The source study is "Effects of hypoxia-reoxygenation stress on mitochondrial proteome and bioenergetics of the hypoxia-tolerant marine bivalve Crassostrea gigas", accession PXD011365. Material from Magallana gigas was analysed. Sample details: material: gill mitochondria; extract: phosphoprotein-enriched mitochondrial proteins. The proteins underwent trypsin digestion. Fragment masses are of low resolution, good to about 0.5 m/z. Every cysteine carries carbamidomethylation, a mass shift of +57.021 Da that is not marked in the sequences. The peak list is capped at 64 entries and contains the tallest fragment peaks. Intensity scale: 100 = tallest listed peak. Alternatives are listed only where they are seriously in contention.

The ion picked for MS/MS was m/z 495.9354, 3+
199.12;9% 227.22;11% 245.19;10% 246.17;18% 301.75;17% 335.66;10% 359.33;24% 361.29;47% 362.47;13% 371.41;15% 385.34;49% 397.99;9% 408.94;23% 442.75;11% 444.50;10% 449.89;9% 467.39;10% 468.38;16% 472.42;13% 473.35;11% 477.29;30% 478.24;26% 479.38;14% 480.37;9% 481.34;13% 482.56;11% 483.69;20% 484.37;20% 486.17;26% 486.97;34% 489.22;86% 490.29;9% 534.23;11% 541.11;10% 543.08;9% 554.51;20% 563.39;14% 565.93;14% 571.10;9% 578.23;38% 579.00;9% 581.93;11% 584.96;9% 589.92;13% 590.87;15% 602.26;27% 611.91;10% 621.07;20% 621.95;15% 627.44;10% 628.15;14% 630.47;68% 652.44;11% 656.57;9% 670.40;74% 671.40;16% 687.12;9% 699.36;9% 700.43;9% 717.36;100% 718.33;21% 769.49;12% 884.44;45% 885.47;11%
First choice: IISINEVDLQDAR (confident)
Mods: none
Elemental formula: C63H108N18O23
Monoisotopic mass: 1484.7835 Da
Mass error: +0.6 ppm
Share of listed intensity explained: 56%
Backbone bonds with an ion: 9 of 12
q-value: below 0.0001
Source protein: Protein lap4 (CGI_10025025, K1QIL3)
Residues: 949-961
Neutral mass: 1484.784 Da
Order taken from the database: S3-E6
Fragment annotation: b2 = 227.22, y2 = 246.17, b6++ = 335.66, y6++ = 359.33, y3 = 361.29, y3 isotope = 362.47, b7++ = 385.34, y7++ = 408.94, b8++ = 442.75, y4 = 489.22, y4 isotope = 490.29, b10++ = 563.39, y5 = 602.26, b11++ = 621.07, y11++ = 630.47, b12++ = 656.57, b6 = 670.40, b6 isotope = 671.40, y12++ = 687.12, y6 = 717.36, y6 isotope = 718.33, b7 = 769.49, b8 = 884.44, b8 isotope = 885.47